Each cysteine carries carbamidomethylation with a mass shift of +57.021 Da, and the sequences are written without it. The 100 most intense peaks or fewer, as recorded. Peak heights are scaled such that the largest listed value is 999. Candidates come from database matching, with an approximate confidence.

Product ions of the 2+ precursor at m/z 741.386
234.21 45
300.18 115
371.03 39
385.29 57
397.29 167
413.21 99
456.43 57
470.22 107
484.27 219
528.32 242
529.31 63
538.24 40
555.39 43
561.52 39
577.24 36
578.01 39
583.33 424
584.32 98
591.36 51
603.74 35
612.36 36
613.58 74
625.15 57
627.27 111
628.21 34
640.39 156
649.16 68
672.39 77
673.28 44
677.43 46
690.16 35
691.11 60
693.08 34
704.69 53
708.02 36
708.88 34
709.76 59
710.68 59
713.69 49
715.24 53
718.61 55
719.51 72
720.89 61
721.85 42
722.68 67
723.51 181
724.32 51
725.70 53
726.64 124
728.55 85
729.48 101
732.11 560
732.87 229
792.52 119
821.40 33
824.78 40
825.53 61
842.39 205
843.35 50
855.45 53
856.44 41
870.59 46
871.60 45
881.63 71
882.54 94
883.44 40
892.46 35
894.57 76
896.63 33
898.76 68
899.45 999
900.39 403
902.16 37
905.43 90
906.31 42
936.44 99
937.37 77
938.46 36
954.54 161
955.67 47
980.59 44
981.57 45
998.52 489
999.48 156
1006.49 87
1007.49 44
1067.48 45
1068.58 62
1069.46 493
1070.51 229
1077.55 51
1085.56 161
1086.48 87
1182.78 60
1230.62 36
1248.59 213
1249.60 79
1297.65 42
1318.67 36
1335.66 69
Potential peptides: {"ALDIAVGNTVMYSK": "very high"}
Matched intensity: 64%; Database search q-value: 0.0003; Taxon: Ceratopteris richardii; Residues whose order the peaks leave open: A1-L2
Fragment matches: 234.21 = y2 | 397.29 = y3 | 528.32 = y4 | 627.27 = y5 | 728.55 = y6 | 842.39 = y7 | 899.45 = y8 | 998.52 = y9 | 1069.46 = y10 | 1297.65 = y12 | 300.18 = b3 | 413.21 = b4 | 484.27 = b5 | 583.33 = b6 | 640.39 = b7 | 855.45 = b9 | 954.54 = b10 | 1085.56 = b11 | 1248.59 = b12 | 1335.66 = b13 | 936.44 = b10-H2O | 1067.48 = b11-H2O | 1068.58 = b11-NH3 | 1230.62 = b12-H2O | 1318.67 = b13-NH3 | 385.29 = a4 | 555.39 = a6 | 612.36 = a7 | 732.11 = precursor-H2O++ | 529.31 = y4 iso1 | 584.32 = b6 iso1 | 628.21 = y5 iso1 | 843.35 = y7 iso1 | 900.39 = y8 iso1 | 955.67 = b10 iso1 | 999.48 = y9 iso1 | 1070.51 = y10 iso1 | 1086.48 = b11 iso1 | 1249.60 = b12 iso1

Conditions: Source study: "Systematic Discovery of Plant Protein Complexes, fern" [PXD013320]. Sample: Ceratopteris richardii. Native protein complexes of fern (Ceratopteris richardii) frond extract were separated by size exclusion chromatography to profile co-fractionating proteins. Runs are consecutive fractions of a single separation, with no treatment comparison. Conditions of this sample: run type: fraction series; material: frond extract; extract: native extract, size exclusion chromatography. For digestion, trypsin was used. Instrument of acquisition: Orbitrap Fusion. Fragments were measured at unit resolution, so match them within 0.5 m/z.